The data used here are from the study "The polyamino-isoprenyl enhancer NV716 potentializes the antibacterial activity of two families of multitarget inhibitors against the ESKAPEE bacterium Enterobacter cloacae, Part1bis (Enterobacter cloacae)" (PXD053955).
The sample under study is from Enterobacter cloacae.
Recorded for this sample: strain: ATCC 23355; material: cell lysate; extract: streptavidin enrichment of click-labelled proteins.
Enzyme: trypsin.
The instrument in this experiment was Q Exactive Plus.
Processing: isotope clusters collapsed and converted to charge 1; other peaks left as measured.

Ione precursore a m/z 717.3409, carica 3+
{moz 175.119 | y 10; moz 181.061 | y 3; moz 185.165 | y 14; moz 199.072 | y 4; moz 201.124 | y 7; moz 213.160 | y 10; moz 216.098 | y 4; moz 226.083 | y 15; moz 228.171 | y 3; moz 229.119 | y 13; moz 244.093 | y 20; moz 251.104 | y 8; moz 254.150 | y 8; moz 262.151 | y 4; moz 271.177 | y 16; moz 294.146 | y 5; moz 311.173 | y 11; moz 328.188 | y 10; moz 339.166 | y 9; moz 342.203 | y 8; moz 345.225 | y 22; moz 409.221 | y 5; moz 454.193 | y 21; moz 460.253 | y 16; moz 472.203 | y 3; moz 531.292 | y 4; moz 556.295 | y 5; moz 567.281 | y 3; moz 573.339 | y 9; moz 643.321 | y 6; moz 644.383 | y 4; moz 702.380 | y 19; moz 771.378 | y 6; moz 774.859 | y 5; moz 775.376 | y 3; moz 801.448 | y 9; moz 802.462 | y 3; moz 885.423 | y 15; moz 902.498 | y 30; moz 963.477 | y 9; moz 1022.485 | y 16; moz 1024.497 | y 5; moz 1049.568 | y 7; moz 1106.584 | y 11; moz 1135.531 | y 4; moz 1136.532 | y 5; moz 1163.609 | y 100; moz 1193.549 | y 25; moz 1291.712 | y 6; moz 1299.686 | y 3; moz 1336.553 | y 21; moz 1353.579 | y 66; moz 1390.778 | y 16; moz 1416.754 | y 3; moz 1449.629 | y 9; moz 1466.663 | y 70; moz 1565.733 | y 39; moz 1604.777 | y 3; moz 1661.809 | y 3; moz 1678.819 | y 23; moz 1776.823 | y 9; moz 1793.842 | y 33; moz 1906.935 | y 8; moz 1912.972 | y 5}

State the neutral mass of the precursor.
The neutral mass is 2149.001 Da, from (m/z − 1.00728) × 3.

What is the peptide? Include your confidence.
ENIDLVIC(cam)GNHNQSFFSR, 99%

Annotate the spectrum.
y1 at 175.119, y2 at 262.151, y3 at 409.221, y4 at 556.295, y5 at 643.321, y6 at 771.378, y7 at 885.423, y8 at 1022.485, y9 at 1136.532, y10 at 1193.549, y11 at 1353.579, y12 at 1466.663, y13 at 1565.733, y14 at 1678.819, y15 at 1793.842, y16 at 1906.935, b2 at 244.093, b4 at 472.203, y11-NH3 at 1336.553, y12-NH3 at 1449.629, y13-NH3++ at 774.859, y15-NH3 at 1776.823, b2-H2O at 226.083, b3-H2O at 339.166, b4-H2O at 454.193, b5-H2O at 567.281, a2 at 216.098, int. LV-CO at 185.165, int. ID-CO at 201.124, int. LV at 213.160, int. ID at 229.119, int. DLV at 328.188, int. IDL at 342.203

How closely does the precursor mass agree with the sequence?
Using the theoretical m/z of 717.3410, one obtains an error of -0.1 ppm.

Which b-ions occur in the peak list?
b2 and b4.